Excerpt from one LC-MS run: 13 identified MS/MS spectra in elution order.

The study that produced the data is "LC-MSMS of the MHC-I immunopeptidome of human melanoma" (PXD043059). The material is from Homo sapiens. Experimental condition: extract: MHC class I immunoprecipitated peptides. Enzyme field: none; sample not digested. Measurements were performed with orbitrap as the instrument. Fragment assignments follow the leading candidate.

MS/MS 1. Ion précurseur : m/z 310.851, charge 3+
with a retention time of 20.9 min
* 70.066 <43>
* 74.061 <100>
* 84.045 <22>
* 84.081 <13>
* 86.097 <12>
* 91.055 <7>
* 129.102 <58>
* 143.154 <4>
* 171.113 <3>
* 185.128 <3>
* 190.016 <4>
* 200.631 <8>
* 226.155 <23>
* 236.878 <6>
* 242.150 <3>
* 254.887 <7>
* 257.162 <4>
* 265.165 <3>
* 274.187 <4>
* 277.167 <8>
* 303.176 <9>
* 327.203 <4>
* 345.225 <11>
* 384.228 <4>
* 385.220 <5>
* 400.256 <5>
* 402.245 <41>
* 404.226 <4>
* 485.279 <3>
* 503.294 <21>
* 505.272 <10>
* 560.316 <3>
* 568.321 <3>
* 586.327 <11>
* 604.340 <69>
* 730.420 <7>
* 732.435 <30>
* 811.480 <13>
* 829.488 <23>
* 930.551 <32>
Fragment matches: 70.066 is imm. P | 74.061 is a1 | 84.081 is imm. K-NH3 | 171.113 is a2 | 226.155 is internal PK | 257.162 is y2-NH3 | 274.187 is y2 | 277.167 is y8+++ | 327.203 is b3 | 345.225 is y3 | 385.220 is y4-NH3 | 402.245 is y4 | 485.279 is y5-H2O | 503.294 is y5 | 604.340 is y6 | 732.435 is y7 | 811.480 is y8-H2O | 829.488 is y8
Possible sequences:
#1 TPKTTGARV | confident, 99%
Formula: C39H71N13O13
Calculated monoisotopic mass: 929.5294 Da
Bond coverage: 7 of 8
From protein: 2',3'-cyclic-nucleotide 3'-phosphodiesterase (CNP, P09543)
Residues: 292-300
Protein's organism: Homo sapiens

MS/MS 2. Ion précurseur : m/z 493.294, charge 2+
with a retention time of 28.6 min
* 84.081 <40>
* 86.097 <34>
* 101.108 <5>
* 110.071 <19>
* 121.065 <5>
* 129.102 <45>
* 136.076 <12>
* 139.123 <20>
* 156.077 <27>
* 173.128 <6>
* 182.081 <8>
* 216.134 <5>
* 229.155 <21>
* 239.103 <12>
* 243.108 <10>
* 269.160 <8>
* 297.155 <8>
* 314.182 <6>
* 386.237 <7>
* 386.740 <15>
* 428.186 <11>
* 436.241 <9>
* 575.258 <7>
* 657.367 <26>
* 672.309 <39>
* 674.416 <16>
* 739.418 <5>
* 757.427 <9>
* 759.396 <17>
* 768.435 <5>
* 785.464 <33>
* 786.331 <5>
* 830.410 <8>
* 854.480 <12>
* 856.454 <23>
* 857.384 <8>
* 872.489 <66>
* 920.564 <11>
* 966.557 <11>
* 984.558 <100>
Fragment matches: 84.081 is imm. K-NH3 | 86.097 is imm. L/I | 101.108 is imm. K | 173.128 is a2 | 229.155 is y2 | 386.237 is b4 | 657.367 is y6 | 739.418 is b7-H2O | 757.427 is b7 | 768.435 is y7-NH3 | 785.464 is y7 | 854.480 is b8 | 872.489 is y8
Possible sequences:
#1 ISKGRNTPL | confident, 99%
Formula: C42H76N14O13
Calculated monoisotopic mass: 984.5716 Da
Bond coverage: 6 of 8
From protein: Fatty acid CoA ligase Acsl3 (ACSL3, O95573)
Residues: 420-428
Protein's organism: Homo sapiens
Looks chimeric with: KANPFGGASH/2 at m/z 493.25, with 156.077 is y1 | 243.108 is y2 | 314.182 is b3 | 428.186 is y5 | 575.258 is y6 | 672.309 is y7 | 830.410 is b9 | 857.384 is y9

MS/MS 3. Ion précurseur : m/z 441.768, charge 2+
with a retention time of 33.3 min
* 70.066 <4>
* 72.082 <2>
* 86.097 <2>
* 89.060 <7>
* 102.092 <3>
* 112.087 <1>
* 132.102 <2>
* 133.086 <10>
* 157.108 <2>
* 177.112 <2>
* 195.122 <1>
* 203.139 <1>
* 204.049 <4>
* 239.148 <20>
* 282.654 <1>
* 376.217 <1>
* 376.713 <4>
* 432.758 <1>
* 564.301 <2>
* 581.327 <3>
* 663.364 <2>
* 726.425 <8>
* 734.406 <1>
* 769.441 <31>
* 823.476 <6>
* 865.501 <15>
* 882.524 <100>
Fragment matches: 70.066 is imm. P | 72.082 is imm. V | 86.097 is imm. L/I | 112.087 is imm. R-NH3 | 132.102 is y1 | 203.139 is y2 | 282.654 is b5-NH3++ | 376.217 is b7++ | 432.758 is precursor-H2O++ | 564.301 is b5-NH3 | 581.327 is b5 | 663.364 is b6-NH3 | 726.425 is y7 | 734.406 is b7-NH3 | 882.524 is precursor
Possible sequences:
#1 RPNGRVAL | probable, 90%
Formula: C37H67N15O10
Calculated monoisotopic mass: 881.5195 Da
Bond coverage: 4 of 7
From protein: Serine/threonine-protein phosphatase PGAM5, mitochondrial (PGAM5, Q96HS1)
Residues: 265-272
Protein's organism: Homo sapiens

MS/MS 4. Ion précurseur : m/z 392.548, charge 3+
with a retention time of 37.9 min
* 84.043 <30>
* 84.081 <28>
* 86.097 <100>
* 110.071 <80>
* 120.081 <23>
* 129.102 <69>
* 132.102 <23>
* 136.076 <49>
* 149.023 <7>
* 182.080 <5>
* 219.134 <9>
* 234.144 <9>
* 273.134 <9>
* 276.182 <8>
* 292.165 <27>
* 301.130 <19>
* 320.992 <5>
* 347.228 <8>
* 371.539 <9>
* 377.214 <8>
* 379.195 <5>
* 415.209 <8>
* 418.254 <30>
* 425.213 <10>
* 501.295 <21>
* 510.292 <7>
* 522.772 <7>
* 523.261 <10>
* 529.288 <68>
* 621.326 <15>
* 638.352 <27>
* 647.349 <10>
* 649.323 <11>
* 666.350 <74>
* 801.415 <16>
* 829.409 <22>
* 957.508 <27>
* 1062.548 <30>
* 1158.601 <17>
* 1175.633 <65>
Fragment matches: 84.043 is imm. Q-NH3 | 84.081 is imm. K-NH3 | 86.097 is imm. L/I | 110.071 is imm. H | 120.081 is imm. F | 132.102 is y1 | 136.076 is imm. Y | 219.134 is y2 | 273.134 is internal HY-CO | 276.182 is a2 | 292.165 is internal YK | 301.130 is internal HY | 347.228 is y3 | 379.195 is internal YKS | 415.209 is b6++ | 501.295 is a4 | 510.292 is y4 | 522.772 is b8++ | 529.288 is b4 | 638.352 is a5 | 647.349 is y5 | 649.323 is b5-NH3 | 666.350 is b5 | 801.415 is a6 | 829.409 is b6 | 957.508 is b7 | 1175.633 is precursor
Possible sequences:
#1 RFPQHYKSL | confident, 99%
Formula: C55H82N16O13
Calculated monoisotopic mass: 1174.6247 Da
Bond coverage: 5 of 8
From protein: Calcineurin-binding protein cabin-1 (CABIN1, Q9Y6J0)
Residues: 1522-1530
Protein's organism: Homo sapiens

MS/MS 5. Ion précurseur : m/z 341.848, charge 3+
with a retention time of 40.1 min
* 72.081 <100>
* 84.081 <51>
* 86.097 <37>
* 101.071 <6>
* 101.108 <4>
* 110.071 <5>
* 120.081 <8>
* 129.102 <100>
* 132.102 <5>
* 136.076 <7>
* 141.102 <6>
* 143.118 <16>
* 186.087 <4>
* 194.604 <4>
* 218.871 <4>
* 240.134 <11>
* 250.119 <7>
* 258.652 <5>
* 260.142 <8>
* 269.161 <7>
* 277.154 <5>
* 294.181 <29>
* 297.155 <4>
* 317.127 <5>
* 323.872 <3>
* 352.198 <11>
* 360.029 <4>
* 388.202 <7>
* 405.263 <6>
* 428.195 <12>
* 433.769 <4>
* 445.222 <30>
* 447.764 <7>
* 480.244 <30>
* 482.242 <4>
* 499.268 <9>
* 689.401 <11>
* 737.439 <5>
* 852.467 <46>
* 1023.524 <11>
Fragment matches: 72.081 is imm. V | 84.081 is imm. K-NH3 | 101.071 is imm. Q | 101.108 is a1 | 120.081 is imm. F | 194.604 is b3++ | 260.142 is b2 | 277.154 is y2-NH3 | 294.181 is y2 | 317.127 is internal MQG | 388.202 is b3 | 428.195 is b4-NH3 | 445.222 is b4 | 480.244 is y4 | 1023.524 is precursor
Possible sequences:
#1 KMQGVGEKF | confident, 99%
Formula: C45H74N12O13S
Calculated monoisotopic mass: 1022.5219 Da
Bond coverage: 5 of 8
From protein: Ubiquitin carboxyl-terminal hydrolase 22 (USP22, Q9UPT9)
Residues: 137-145
Protein's organism: Homo sapiens

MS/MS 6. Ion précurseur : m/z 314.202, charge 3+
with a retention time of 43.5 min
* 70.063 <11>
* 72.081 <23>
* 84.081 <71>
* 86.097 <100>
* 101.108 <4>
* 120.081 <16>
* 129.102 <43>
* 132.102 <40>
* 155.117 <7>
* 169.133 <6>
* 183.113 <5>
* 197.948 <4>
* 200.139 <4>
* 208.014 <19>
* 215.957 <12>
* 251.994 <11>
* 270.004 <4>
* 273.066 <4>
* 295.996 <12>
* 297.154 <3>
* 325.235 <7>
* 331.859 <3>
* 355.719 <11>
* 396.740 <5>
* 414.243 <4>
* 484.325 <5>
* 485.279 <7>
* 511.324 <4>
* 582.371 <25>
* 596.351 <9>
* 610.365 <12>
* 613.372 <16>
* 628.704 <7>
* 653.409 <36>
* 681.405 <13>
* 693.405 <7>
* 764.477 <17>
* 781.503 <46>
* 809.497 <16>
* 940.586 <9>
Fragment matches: 72.081 is imm. V | 84.081 is imm. K-NH3 | 86.097 is imm. L/I | 101.108 is a1 | 132.102 is y1 | 183.113 is b2-NH3 | 200.139 is b2 | 355.719 is b7++ | 396.740 is b8-NH3++ | 414.243 is internal ASVR | 484.325 is y4 | 596.351 is b6-NH3 | 613.372 is b6 | 693.405 is b7-NH3 | 781.503 is a8 | 809.497 is b8 | 940.586 is precursor
Possible sequences:
#1 KAASVRPVL | confident, 99%
Formula: C42H77N13O11
Calculated monoisotopic mass: 939.5866 Da
Bond coverage: 5 of 8
From protein: Vacuolar protein sorting-associated protein 16 homolog (VPS16, Q9H269)
Residues: 58-66
Protein's organism: Homo sapiens

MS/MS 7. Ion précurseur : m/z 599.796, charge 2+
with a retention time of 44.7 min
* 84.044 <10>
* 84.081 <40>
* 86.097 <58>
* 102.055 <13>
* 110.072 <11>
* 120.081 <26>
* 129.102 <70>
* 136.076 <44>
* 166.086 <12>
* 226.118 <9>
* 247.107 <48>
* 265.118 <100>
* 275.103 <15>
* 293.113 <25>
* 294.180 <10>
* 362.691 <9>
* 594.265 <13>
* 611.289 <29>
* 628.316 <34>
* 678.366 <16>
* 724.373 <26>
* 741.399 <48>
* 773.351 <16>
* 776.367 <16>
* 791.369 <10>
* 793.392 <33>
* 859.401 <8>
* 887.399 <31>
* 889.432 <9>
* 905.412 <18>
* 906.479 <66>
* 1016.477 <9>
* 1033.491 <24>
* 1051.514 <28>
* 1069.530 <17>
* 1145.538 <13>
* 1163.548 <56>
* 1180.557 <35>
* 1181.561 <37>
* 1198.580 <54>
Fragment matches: 84.044 is imm. E-H2O | 84.081 is imm. K-NH3 | 86.097 is imm. L/I | 102.055 is a1 | 120.081 is imm. F | 136.076 is imm. Y | 166.086 is y1 | 265.118 is a2 | 275.103 is b2-H2O | 293.113 is b2 | 294.180 is y2 | 678.366 is y5 | 773.351 is b6-H2O | 776.367 is y6-NH3 | 791.369 is b6 | 793.392 is y6 | 887.399 is b7-H2O | 905.412 is b7 | 906.479 is y7 | 1016.477 is b8-NH3 | 1033.491 is b8 | 1051.514 is y8-H2O | 1069.530 is y8 | 1198.580 is precursor
Possible sequences:
#1 EYLDRNNKF | confident, 99%
Formula: C53H79N15O17
Calculated monoisotopic mass: 1197.5778 Da
Bond coverage: 7 of 8
From protein: E3 ubiquitin-protein ligase UBR1 (UBR1, Q8IWV7)
Residues: 451-459
Protein's organism: Homo sapiens

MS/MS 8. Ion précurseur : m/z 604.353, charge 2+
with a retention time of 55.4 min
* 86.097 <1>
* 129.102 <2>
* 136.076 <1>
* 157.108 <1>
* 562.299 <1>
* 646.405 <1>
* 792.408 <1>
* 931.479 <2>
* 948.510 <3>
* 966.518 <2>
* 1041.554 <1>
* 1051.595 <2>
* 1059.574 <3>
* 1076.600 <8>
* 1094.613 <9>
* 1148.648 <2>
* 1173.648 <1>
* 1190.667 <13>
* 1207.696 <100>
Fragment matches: 86.097 is imm. L/I | 136.076 is imm. Y | 562.299 is b4 | 646.405 is y5 | 792.408 is b6 | 931.479 is b7-NH3 | 948.510 is b7 | 1051.595 is y8 | 1059.574 is b8-NH3 | 1076.600 is b8 | 1207.696 is precursor
Possible sequences:
#1 RYLEVMRKL | probable, 90%
Formula: C54H94N16O13S
Calculated monoisotopic mass: 1206.6907 Da
Bond coverage: 5 of 8
From protein: Serine/threonine-protein phosphatase 2A activator (PTPA, Q15257)
Residues: 222-230
Protein's organism: Homo sapiens

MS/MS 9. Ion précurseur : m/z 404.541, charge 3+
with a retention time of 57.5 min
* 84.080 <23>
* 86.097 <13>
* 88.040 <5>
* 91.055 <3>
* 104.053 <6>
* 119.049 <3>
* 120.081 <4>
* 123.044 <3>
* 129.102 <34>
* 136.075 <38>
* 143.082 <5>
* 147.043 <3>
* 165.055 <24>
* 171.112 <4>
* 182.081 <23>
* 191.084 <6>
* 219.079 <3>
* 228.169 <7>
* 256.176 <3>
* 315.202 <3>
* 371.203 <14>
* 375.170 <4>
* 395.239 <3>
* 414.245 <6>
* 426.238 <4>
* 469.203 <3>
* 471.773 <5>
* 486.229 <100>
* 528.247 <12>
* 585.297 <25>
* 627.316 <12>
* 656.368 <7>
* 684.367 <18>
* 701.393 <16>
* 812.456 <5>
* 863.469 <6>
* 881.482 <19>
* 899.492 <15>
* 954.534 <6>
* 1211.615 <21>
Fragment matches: 84.080 is imm. K-NH3 | 88.040 is imm. D | 104.053 is imm. M | 120.081 is b2-NH3++ | 136.075 is imm. Y | 182.081 is y1 | 191.084 is internal SM-CO | 219.079 is internal SM | 228.169 is internal VK | 256.176 is b2 | 315.202 is internal VKS | 371.203 is b3 | 469.203 is b4-NH3 | 486.229 is b4 | 528.247 is y4 | 585.297 is b5 | 627.316 is y5 | 656.368 is a6 | 684.367 is b6 | 812.456 is b7 | 881.482 is b8-H2O | 899.492 is b8
Possible sequences:
#1 RVDDVVKSMY | confident, 99%
Formula: C52H86N14O17S
Calculated monoisotopic mass: 1210.6016 Da
Bond coverage: 8 of 9
From protein: Transmembrane protein 98 (TMEM98, Q9Y2Y6)
Residues: 138-147
Protein's organism: Homo sapiens

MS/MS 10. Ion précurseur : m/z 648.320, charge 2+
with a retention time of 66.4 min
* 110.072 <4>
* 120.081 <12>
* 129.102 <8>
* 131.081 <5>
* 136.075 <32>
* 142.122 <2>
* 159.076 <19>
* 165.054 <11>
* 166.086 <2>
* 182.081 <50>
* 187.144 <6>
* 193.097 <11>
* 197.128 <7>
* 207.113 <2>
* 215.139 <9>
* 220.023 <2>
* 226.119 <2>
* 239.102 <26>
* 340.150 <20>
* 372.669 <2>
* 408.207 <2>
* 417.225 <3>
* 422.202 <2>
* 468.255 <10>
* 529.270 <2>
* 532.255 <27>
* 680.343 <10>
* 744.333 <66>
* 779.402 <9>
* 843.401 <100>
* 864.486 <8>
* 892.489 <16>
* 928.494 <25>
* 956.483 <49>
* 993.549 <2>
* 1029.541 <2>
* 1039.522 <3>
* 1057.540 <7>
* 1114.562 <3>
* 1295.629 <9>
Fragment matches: 131.081 is internal TG-CO | 136.075 is imm. Y | 159.076 is internal TG | 182.081 is y1 | 187.144 is internal IT-CO | 197.128 is internal IT-H2O | 215.139 is internal IT | 239.102 is y2 | 340.150 is y3 | 372.669 is b6++ | 417.225 is b3 | 422.202 is b7++ | 468.255 is b4-CH4SO | 529.270 is b9++ | 532.255 is b4 | 744.333 is b6 | 779.402 is b7-CH4SO | 843.401 is b7 | 892.489 is b8-CH4SO | 928.494 is a8 | 956.483 is b8 | 1029.541 is a9 | 1039.522 is b9-H2O | 1057.540 is b9 | 1114.562 is b10 | 1295.629 is precursor
Possible sequences:
#1 RIM(+15.99)DPDVITGY | confident, 99%
Formula: C56H90N14O19S
Calculated monoisotopic mass: 1294.6227 Da
Bond coverage: 7 of 10
From protein: DNA polymerase delta catalytic subunit (POLD1, P28340)
Residues: 386-396
Protein's organism: Homo sapiens

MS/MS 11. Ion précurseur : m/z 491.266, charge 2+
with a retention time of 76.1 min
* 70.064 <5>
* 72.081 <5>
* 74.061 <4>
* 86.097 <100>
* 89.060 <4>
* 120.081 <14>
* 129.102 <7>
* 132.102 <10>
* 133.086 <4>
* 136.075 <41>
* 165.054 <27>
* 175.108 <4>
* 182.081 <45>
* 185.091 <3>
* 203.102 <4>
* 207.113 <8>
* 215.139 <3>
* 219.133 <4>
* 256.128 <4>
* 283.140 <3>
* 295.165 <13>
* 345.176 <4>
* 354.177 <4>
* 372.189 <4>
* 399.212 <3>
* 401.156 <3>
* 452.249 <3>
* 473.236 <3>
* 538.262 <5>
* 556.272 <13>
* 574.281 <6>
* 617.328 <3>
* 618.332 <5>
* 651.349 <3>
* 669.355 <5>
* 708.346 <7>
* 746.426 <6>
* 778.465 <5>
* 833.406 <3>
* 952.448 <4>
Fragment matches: 74.061 is a1 | 86.097 is imm. L/I | 136.075 is imm. Y | 175.108 is a2 | 182.081 is y1 | 185.091 is b2-H2O | 203.102 is b2 | 215.139 is internal TL | 256.128 is b3-H2O | 295.165 is y2 | 345.176 is b4 | 372.189 is internal TAAQ | 473.236 is b5 | 556.272 is b6-H2O | 574.281 is b6 | 669.355 is b7-H2O
Possible sequences:
#1 TTAAQTLLY | confident, 99%
Formula: C44H72N10O15
Calculated monoisotopic mass: 980.5179 Da
Bond coverage: 6 of 8
From protein: Importin-8 (IPO8, O15397)
Residues: 391-399
Protein's organism: Homo sapiens

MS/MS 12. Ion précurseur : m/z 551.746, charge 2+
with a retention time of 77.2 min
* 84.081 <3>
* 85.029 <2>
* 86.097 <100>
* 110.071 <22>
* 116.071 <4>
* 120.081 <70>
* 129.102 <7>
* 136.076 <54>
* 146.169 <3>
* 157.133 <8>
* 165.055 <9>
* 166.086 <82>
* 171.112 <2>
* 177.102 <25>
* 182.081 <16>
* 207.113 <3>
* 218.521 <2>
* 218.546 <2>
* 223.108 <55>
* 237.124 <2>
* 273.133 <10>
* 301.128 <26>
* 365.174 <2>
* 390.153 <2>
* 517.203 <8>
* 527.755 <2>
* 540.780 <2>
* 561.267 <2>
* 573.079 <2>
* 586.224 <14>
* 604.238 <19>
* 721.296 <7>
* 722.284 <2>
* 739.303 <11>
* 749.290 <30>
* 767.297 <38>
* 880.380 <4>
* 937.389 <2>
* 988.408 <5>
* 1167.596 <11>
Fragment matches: 86.097 is imm. L/I | 110.071 is imm. H | 120.081 is imm. F | 136.076 is imm. Y | 166.086 is y1 | 171.112 is internal LG | 223.108 is y2 | 273.133 is a2 | 301.128 is b2 | 517.203 is b4 | 586.224 is b5-H2O | 604.238 is b5 | 739.303 is a6 | 749.290 is b6-H2O | 767.297 is b6 | 880.380 is b7
Possible sequences:
#1 HYTDSYLGF | confident, 99%
Formula: C52H67N11O16
Calculated monoisotopic mass: 1101.4767 Da
Bond coverage: 6 of 8
From protein: N-acetylglucosamine-1-phosphotransferase subunits alpha/beta (GNPTAB, Q3T906)
Residues: 883-891
Protein's organism: Homo sapiens

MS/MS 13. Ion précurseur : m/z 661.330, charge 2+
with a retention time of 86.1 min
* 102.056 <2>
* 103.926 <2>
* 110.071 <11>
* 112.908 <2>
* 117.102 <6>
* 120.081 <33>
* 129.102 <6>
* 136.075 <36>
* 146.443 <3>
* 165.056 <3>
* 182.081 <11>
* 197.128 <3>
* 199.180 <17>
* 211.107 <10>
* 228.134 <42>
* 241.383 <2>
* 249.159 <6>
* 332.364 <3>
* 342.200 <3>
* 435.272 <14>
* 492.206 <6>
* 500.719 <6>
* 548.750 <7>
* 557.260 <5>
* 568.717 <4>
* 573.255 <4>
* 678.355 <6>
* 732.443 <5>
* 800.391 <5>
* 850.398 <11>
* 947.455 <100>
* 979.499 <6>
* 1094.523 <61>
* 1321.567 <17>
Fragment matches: 120.081 is imm. F | 211.107 is b2-NH3 | 228.134 is b2 | 435.272 is y3 | 678.355 is y5 | 850.398 is y7 | 947.455 is y8 | 1094.523 is y9
Possible sequences:
#1 VQFPGDQDLRF | confident, 99%
Formula: C60H88N16O18
Calculated monoisotopic mass: 1320.6463 Da
Bond coverage: 5 of 10
From protein: Cyclin-dependent kinase 12 (CDK12, Q9NYV4)
Residues: 1395-1405
Protein's organism: Homo sapiens